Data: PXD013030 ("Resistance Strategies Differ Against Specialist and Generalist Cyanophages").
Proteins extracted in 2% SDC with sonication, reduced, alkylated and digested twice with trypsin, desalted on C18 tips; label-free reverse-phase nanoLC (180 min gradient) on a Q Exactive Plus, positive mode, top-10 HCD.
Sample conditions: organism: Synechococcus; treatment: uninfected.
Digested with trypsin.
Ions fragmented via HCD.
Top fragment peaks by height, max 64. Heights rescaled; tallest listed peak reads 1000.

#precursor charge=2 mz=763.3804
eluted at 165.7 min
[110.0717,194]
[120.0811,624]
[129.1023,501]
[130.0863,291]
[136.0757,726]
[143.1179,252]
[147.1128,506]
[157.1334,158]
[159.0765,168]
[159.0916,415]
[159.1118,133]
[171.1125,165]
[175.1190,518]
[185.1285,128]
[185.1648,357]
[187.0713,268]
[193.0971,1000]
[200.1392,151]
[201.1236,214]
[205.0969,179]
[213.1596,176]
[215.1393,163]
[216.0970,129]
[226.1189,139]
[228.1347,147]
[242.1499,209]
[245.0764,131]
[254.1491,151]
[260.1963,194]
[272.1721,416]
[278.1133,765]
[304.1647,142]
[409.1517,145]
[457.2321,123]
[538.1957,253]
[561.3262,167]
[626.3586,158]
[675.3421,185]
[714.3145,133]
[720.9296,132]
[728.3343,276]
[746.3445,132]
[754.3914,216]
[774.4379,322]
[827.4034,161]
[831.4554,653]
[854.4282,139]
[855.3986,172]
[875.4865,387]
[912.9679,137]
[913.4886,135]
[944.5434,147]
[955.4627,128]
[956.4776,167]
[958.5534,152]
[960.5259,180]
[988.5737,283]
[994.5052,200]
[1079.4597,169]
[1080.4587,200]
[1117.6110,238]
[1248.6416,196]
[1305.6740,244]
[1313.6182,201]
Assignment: (+57.02)-YGMELTNVSDIVK
Chance of being right: 0.85
Elemental formula: C66H108N16O23S; Calculated monoisotopic mass: 1524.7494 Da; Error: -2.1 ppm; Share of listed intensity explained: 37%; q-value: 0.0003; Neutral mass: 1524.746 Da; Order taken from the database: N7-V8, S9-V12
Annotated peaks: 147.1128 is y1, 561.3262 is y5, 774.4379 is y7, 875.4865 is y8, 988.5737 is y9, 1117.6110 is y10, 1248.6416 is y11, 1305.6740 is y12, 278.1133 is b2, 409.1517 is b3, 538.1957 is b4, 129.1023 is y1-H2O, 130.0863 is y1-NH3, 193.0971 is a1, 136.0757 is imm. Y